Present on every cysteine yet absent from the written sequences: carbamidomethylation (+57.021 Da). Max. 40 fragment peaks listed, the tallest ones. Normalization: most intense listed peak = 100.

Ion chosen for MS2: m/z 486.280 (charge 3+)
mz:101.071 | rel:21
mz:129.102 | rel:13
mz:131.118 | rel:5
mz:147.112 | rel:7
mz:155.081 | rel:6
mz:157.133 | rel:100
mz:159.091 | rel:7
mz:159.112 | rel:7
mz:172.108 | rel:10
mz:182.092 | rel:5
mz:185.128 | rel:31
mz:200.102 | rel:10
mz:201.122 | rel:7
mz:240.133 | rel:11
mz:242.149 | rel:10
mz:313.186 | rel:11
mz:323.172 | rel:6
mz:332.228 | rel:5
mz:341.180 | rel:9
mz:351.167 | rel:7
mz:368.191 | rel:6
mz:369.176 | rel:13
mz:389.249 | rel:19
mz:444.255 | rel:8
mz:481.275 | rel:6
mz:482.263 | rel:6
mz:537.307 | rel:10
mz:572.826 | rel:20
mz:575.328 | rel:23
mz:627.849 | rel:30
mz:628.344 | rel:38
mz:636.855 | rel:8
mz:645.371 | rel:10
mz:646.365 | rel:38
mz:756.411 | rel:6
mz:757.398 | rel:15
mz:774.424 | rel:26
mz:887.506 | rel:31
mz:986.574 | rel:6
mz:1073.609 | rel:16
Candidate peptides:
- ALQASVLQAWGGKK (confidence 99%)
Backbone bonds with an ion: 11 of 13
Precursor neutral mass: 1455.818 Da
Order not fixed by the main ion series: A1-L2, G12-K13
Interpreted peaks: 157.133 a(2) | 646.365 y(6) | 628.344 y(12)-NH3++ | 887.506 y(8) | 185.128 b(2) | 627.849 y(12)-H2O++ | 774.424 y(7) | 575.328 y(5) | 101.071 immonium Q | 572.826 y(11)++ | 389.249 y(4) | 1073.609 y(10) | 757.398 y(7)-NH3 | 129.102 y(1)-H2O | 313.186 b(3) | 172.108 internal-QA-CO | 200.102 internal-QA | 242.149 internal-LQ | 537.307 y(10)++ | 636.855 y(12)++ | 444.255 y(8)++ | 147.112 y(1) | 159.091 immonium W | 986.574 y(9) | 332.228 y(3)

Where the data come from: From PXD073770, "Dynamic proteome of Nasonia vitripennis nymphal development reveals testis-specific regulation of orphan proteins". Material from Nasonia vitripennis was analysed. Digestion enzyme: trypsin. Recorded on Q Exactive HF.